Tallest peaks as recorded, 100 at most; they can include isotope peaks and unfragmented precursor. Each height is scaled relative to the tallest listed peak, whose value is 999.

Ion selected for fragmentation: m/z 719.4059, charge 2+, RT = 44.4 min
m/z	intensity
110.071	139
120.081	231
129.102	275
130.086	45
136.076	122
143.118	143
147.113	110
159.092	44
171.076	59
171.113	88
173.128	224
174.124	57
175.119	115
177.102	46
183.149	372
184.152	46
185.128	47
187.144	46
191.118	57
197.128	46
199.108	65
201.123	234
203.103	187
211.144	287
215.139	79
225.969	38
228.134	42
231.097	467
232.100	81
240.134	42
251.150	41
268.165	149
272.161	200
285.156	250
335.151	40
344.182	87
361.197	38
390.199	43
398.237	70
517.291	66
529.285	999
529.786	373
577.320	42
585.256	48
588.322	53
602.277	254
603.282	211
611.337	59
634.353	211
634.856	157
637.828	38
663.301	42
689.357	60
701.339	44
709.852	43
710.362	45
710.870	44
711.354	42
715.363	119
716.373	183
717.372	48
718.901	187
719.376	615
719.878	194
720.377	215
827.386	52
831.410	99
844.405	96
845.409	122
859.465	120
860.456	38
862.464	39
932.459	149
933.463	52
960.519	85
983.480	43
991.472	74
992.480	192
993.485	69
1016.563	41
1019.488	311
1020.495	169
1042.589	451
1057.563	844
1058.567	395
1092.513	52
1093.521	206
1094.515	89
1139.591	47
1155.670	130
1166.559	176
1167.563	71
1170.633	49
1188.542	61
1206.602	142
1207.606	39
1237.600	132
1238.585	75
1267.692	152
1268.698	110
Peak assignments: a(2) = 143.12, b(2) = 171.11, y(1) = 175.12, b(3) = 268.17, y(10) 2+ = 529.29, y(10) 2+ isotope = 529.79, y(11)-NH3 2+ = 577.32, y(12) 2+ = 634.35, y(12) 2+ isotope = 634.86, y(6) = 689.36, y(8) = 859.47, y(9) = 960.52, y(10) = 1057.56, y(10) isotope = 1058.57, y(11) = 1170.63, y(12) = 1267.69, y(12) isotope = 1268.70
Sequence: AVPLPTGLDQTVAR
Confidence: secure
PTMs: none; Monoisotopic mass: 1436.7987 Da; Share of listed intensity explained: 29%; Measured neutral mass: 1436.797 Da; Order not shown by the fragments: A1-V2, G7-L8, D9-A13
Probable co-eluting peptide: SLAFSTDQAGVWR [z=2] - b(2) = 201.12, b(3) = 272.16, y(2) = 361.20, y(4) = 517.29, y(5) = 588.32, y(7) = 831.41, y(8) = 932.46, y(9) = 1019.49, y(10) = 1166.56, y(11) = 1237.60

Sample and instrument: Species: Scophthalmus maximus. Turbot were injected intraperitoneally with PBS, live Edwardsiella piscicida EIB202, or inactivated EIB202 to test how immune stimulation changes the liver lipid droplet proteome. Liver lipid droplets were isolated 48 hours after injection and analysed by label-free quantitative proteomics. Sample details: material: liver lipid droplets; time: 48 hours post-injection; treatment: PBS injection (control). enzyme=trypsin. The peptide ions were fragmented by HCD; the mass spectrometer was Q Exactive HF.